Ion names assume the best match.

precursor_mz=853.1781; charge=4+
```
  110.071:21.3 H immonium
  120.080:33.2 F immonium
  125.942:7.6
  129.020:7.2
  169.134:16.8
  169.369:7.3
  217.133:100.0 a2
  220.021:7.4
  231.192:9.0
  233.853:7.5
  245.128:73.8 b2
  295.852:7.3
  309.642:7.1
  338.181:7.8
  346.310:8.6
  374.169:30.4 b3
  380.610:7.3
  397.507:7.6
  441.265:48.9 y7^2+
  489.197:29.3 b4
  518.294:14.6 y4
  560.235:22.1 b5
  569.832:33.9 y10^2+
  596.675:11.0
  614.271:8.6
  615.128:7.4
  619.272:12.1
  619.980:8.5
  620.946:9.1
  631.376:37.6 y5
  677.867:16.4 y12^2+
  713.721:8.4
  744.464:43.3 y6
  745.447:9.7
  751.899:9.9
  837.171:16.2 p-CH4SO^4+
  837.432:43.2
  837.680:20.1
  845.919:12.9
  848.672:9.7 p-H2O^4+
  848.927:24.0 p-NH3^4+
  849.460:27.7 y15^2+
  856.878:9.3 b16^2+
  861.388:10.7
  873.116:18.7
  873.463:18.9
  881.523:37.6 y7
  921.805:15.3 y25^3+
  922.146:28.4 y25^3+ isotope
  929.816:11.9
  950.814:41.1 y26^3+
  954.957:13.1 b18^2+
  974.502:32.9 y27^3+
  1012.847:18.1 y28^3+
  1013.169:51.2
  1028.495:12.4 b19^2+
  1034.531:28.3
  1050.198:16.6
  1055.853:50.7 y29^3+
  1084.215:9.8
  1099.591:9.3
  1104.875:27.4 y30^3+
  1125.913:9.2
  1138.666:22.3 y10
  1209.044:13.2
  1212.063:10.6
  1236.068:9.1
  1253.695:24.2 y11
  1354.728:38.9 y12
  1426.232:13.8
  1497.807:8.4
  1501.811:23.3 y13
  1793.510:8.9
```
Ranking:
* PFEDASFALRTGEM[Oxidation]SGPVFTDSGIHIILRTE - 0.99
Modifications: oxidation on M14; Elemental formula: C151H233N39O49S; Share of listed intensity explained: 65%; Backbone bonds with an ion: 15 of 30; Protein: Peptidyl-prolyl cis-trans isomerase NIMA-interacting 1 (PIN1, Q13526); Residues the ladder does not order: F7-G16, P17-V18, S22-I24, L28-E31

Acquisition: The biological material was derived from Homo sapiens. Note that fragmentation was by HCD.